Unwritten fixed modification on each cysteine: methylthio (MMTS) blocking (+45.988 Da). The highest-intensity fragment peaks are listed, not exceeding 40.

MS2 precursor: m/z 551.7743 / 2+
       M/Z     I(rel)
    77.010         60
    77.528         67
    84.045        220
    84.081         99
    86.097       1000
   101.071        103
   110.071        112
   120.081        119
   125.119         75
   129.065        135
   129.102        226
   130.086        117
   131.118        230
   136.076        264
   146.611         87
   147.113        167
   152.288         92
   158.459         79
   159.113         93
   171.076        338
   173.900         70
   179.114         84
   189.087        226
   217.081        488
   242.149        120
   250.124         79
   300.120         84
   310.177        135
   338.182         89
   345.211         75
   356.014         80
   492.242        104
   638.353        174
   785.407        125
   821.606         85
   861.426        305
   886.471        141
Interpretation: TDTFSQIYK (confidence 99%)
Molecular formula: C50H75N11O17; Calculated mass: 1101.5342 Da; Error: -0.2 ppm; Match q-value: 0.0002; Protein match: 40S ribosomal protein S7 (LOC103524175, Q0PXV1); Order not fixed by the main ion series: T1-D2, S5-I7
Assigned peaks:
imm Q-NH3: 84.045
imm K-NH3: 84.081
imm L/I: 86.097
imm Q: 101.071
imm F: 120.081
y1-H2O: 129.102
y1-NH3: 130.086
imm Y: 136.076
y1: 147.113
a2: 189.087
b2: 217.081
int. QI: 242.149
b3-H2O: 300.120
y2: 310.177
y8-H2O++: 492.242
y5: 638.353
y6: 785.407
y7: 886.471

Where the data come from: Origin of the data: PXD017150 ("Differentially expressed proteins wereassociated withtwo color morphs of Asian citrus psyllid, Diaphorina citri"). Species of origin: Diaphorina citri. Protease: trypsin. MS/MS acquired on Q Exactive.